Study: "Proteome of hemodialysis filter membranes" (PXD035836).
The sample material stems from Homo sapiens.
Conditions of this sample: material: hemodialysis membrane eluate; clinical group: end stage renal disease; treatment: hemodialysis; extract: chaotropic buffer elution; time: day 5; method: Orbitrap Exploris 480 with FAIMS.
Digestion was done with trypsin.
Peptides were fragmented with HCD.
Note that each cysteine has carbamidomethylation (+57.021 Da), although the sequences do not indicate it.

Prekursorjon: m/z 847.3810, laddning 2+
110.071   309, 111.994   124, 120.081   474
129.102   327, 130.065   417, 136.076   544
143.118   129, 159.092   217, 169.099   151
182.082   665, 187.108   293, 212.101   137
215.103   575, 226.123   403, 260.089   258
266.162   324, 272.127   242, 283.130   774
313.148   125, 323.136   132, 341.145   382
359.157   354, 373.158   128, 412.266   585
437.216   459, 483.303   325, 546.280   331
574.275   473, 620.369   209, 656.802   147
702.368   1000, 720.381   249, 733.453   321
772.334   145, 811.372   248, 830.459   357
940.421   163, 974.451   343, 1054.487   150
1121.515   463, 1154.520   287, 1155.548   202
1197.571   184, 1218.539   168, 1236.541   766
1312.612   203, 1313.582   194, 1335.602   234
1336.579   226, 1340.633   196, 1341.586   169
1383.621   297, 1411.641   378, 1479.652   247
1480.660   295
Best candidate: VDGSVDFYRDWATY
Confidence in the match: almost certain
Lower-ranked matches: none close
PTMs: none
Formula: C78H104N18O25
Theoretical neutral mass: 1692.7420 Da
Matched intensity: 47%
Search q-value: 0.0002
Protein: Ficolin-2 (FCN2, Q15485)
Position in protein: 149-162
Taxon: Homo sapiens
Specificity: one end was not made by the enzyme
Order not shown by the fragments: V1-D2, R9-D10, W11-A12
Marked peaks: 283.13: y2, 1236.54: y9, 182.08: y1, 215.10: b2, 136.08: immonium Y, 120.08: immonium F, 1121.52: y8, 341.15: b4-H2O, 1411.64: b12, 359.16: b4, 974.45: y7, 1480.66: y12 iso1, 187.11: a2, 1154.52: b10, 260.09: internal DGS, 811.37: y6, 1479.65: y12, 272.13: b3, 1335.60: y10, 159.09: immonium W, 1218.54: y9-H2O